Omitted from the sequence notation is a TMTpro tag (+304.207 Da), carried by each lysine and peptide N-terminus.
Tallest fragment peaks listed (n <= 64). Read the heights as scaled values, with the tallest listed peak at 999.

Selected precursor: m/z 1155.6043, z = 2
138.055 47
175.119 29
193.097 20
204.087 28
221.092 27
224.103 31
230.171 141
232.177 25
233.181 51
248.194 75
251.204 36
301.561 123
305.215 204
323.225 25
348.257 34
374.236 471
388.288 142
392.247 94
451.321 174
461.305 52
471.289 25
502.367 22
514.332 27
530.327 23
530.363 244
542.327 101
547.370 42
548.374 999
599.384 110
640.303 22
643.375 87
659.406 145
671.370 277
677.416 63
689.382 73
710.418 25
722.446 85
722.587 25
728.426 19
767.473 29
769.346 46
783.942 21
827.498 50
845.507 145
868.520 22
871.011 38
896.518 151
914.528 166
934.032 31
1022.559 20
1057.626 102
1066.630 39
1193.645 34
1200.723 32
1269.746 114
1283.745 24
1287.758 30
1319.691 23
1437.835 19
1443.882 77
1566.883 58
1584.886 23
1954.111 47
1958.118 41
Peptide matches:
* S(+79.97)PAEPKS(+79.97)PAEPK [secure]
Mods: phosphorylation on S1 and phosphorylation on S7
Calculated mass: 2309.1891 Da
Bonds covered: 6 of 11
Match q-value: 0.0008
Measured neutral mass: 2309.194 Da
Ions assigned:
mz,ion
548.374,y2
671.370,b4-H3PO4
530.363,y2-H2O
305.215,tag ion
451.321,y1
914.528,y6-H3PO4
659.406,y3-H2O
845.507,y5
542.327,b3-H3PO4
722.446,y8-H3PO4++
1443.882,y8-H3PO4
677.416,y3
827.498,y5-H2O
769.346,b4
871.011,y11-H3PO4++
1200.723,b6-H3PO4
471.289,b2-H3PO4
640.303,b3

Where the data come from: Organism(s): Mus musculus. Experimental condition: material: brain. Digestion enzyme: trypsin. These are HCD spectra acquired on Q Exactive HF.